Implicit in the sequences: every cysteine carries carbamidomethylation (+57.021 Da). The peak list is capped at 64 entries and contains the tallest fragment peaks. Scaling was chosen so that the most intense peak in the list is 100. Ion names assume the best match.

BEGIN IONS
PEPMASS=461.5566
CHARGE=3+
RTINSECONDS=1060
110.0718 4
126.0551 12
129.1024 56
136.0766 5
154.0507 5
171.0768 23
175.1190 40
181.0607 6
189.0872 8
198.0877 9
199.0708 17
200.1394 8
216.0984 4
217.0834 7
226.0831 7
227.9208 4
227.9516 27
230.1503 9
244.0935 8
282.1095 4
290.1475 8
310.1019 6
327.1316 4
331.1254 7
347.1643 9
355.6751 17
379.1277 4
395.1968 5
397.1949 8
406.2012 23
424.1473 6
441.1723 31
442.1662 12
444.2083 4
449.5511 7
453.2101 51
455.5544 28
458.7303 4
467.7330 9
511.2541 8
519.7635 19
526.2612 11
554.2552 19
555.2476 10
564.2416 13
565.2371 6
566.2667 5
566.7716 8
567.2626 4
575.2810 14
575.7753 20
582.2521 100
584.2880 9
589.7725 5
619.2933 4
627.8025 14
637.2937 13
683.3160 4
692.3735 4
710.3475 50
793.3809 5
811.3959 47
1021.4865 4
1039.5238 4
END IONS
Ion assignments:
y1 +R 175.12
y2 +D 290.15
y3 +Y 453.21
y4 +E 582.25
y5 +K 710.35
y5++ 355.68
y6 +T 811.40
y6++ 406.20
y8++ +NL 519.76
y9++ +E 584.29
y10++ +S 627.80
b2 +QS 216.10
y4-H2O 564.24
y5-NH3++ 347.16
y6-H2O 793.38
y6-H2O++ 397.19
y8-NH3 1021.49
y8-NH3++ 511.25
y9-H2O++ 575.28
y9-NH3++ 575.78
y10-NH3++ 619.29
b2-H2O 198.09
b2-NH3 199.07
b3-H2O 327.13
b4-H2O 441.17
b5-H2O 554.26
precursor-H2O+++ 455.55
SE-CO internal 189.09
SE internal 217.08
EN-H2O internal 226.08
TK internal 230.15
EN internal 244.09
SEN internal 331.13
SENL internal 444.21
immonium Y 136.08
Call: QSENLTKEYDR (prob. 0.99)
Modified residues: none; Formula: C57H91N17O23; Monoisotopic mass: 1381.6474 Da; Explained intensity: 70%; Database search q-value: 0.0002; From protein: B-cell receptor-associated protein (Bcap31, A0AAX6SFM9); Protein positions: 238-248; Taxon: Heterocephalus glaber; Order not fixed by the main ion series: N4-L5

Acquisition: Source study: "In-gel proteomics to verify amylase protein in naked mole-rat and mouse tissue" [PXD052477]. Organisms in this study: Mus musculus and Heterocephalus glaber. Experimental condition: extract: in-gel tryptic digest. The digest was prepared with trypsin. Run on Orbitrap Exploris 480, fragmented with HCD.